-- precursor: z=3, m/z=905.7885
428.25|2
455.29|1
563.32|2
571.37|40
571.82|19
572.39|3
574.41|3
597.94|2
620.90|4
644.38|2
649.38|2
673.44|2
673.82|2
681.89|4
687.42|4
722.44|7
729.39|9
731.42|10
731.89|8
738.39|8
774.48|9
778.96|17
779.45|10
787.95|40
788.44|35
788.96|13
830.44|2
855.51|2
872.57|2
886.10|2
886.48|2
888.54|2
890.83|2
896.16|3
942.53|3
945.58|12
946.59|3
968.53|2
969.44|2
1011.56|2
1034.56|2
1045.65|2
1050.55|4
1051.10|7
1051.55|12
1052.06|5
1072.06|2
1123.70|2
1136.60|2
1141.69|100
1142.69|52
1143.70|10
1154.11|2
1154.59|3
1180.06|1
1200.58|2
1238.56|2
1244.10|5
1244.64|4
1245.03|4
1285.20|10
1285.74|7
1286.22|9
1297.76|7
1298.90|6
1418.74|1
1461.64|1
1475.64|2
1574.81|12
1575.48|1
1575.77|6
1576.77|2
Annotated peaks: 574.41: y5; 687.42: y6 +I; 945.58: y8 +EE; 1141.69: y10 +PV; 571.37: y10 2+; 620.90: y11 2+ +V; 1297.76: y12 +G; 855.51: b8; 968.53: b9 +I; 1154.59: b11 +GE; 1418.74: b13 +TY; 1475.64: b14 +G; 738.39: b14 2+; 1574.81: b15 +V; 787.95: b15 2+; 886.10: b17 2+ +PV; 1285.20: b24 2+; 729.39: b14-H2O 2+; 778.96: b15-H2O 2+; 946.59: y8 iso1; 969.44: b9 iso1; 1142.69: y10 iso1; 1298.90: y12 iso1
Suggested sequence: VIHEFGGDIGETYGVPVEEIQEGIK 90%
Mods: none; Calculated mass: 2714.3439 Da; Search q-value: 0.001; From protein: Fructose-1,6-bisphosphate aldolase (BAE27_14750, A0A1E7YIX5); Protein positions: 244-268; Species: Acidithiobacillus caldus; Observed mass: 2714.344 Da; Order not shown by the fragments: V1-D8, G10-E11, T12-Y13, P16-V17, Q21-I24

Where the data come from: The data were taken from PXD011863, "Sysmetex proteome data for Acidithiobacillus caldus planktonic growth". Sample: Acidithiobacillus caldus. Conditions of this sample: material: planktonic cells. Proteins were subjected to digestion with trypsin. Acquisition was done on LTQ Orbitrap Elite. Fragment m/z values are accurate only to about 0.5.